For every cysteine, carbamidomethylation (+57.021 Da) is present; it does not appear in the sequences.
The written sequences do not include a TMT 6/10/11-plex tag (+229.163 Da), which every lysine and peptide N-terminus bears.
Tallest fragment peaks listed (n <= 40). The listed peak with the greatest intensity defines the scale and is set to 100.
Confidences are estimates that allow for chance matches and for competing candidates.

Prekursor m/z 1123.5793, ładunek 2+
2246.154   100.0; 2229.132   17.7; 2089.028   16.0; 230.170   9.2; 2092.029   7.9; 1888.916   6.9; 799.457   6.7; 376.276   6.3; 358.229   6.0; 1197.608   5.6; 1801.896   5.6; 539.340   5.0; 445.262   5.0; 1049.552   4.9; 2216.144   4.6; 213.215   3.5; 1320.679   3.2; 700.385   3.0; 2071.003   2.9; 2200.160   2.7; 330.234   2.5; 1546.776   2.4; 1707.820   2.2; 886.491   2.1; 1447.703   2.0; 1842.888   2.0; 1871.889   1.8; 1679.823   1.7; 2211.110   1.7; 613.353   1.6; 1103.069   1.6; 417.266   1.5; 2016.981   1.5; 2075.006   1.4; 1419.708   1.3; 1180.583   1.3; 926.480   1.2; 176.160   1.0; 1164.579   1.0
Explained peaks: 376.276 is y1; 539.340 is y2; 799.457 is y4; 886.491 is y5; 1049.552 is y6; 1164.579 is y7; 1320.679 is y8; 1546.776 is y10; 1801.896 is y13; 1888.916 is y14; 358.229 is b1; 445.262 is b2; 613.353 is b4; 700.385 is b5; 926.480 is b7; 1197.608 is b9; 1447.703 is b11; 1707.820 is b13; 1871.889 is y14-NH3; 1180.583 is b9-NH3; 330.234 is a1; 417.266 is a2; 1419.708 is a11; 1679.823 is a13; 2246.154 is prec; 230.170 is cleaved tag
Putative IDs:
1) QSPASPERDYSPYYK, 0.99
Mods: only the fixed ones
Elemental formula: C96[13C]8H154N22[15N]2O31
Mass error: +0.9 ppm
Matched intensity: 75%
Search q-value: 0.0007
Residues the ladder does not order: P3-A4, P6-E7, P12-Y13

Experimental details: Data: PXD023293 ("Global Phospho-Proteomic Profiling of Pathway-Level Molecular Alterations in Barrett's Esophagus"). The sample derives from Homo sapiens. Sample details: material: esophageal biopsy; multiplexed: Barrett's esophagus, paired adjacent normal and non-Barrett's control biopsies. The proteins were cleaved with trypsin. Run on Q Exactive HF-X. Note that fragments of known charge are reported as if singly charged.